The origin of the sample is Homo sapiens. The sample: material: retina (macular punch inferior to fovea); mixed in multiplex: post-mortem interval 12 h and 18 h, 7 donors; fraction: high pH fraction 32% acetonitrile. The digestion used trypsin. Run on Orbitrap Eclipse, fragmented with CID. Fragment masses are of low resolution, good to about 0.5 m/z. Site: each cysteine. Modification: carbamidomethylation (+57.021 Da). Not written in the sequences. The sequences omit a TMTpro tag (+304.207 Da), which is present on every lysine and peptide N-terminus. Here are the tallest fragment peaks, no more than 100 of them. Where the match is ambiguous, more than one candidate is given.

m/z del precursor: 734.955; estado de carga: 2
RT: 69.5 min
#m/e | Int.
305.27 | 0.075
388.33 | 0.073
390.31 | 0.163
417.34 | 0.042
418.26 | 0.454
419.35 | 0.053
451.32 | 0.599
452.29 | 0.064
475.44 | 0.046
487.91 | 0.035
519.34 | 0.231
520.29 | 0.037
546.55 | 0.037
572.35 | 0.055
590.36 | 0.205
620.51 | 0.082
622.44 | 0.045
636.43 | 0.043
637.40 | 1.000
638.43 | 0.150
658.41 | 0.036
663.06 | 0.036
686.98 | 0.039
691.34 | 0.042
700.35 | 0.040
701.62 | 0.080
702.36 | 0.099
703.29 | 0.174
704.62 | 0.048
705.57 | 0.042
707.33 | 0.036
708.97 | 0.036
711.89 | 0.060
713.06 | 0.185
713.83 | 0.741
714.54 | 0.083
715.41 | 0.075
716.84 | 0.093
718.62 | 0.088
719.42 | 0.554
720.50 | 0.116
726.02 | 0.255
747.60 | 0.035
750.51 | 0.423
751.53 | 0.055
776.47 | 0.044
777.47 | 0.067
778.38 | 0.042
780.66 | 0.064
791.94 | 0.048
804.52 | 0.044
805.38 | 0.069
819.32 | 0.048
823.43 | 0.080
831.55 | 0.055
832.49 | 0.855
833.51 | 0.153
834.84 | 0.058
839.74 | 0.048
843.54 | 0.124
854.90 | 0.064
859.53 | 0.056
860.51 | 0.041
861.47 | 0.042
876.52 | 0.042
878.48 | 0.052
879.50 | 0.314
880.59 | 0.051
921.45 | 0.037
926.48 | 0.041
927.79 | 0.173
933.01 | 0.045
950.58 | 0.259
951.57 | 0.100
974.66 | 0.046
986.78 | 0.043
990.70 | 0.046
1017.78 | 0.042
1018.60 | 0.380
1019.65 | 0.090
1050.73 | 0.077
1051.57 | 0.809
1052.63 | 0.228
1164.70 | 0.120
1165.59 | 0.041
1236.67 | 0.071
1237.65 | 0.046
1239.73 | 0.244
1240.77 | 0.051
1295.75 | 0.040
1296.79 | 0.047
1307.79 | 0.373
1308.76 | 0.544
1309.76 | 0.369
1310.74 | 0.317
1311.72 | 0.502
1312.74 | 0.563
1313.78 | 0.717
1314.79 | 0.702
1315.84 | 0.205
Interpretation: LTAEIWK 99%
Mods: only the fixed ones
Chemical formula: C57[13C]14H115N11[15N]4O17
Calculated mass: 1467.8946 Da
Share of listed intensity explained: 46%
Cleavages seen: 6 of 6
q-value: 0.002
Stretches of unproven order: none
Peak labels: 390.31 is a1; 418.26 is b1; 419.35 is b1 iso1; 451.32 is y1; 452.29 is y1 iso1; 519.34 is b2; 520.29 is b2 iso1; 572.35 is b3-H2O; 590.36 is b3; 637.40 is y2; 638.43 is y2 iso1; 719.42 is b4; 720.50 is b4 iso1; 726.02 is precursor-H2O²⁺; 750.51 is y3; 751.53 is y3 iso1; 804.52 is a5; 832.49 is b5; 833.51 is b5 iso1; 861.47 is y4-H2O; 879.50 is y4; 880.59 is y4 iso1; 950.58 is y5; 951.57 is y5 iso1; 1018.60 is b6; 1019.65 is b6 iso1; 1051.57 is y6; 1052.63 is y6 iso1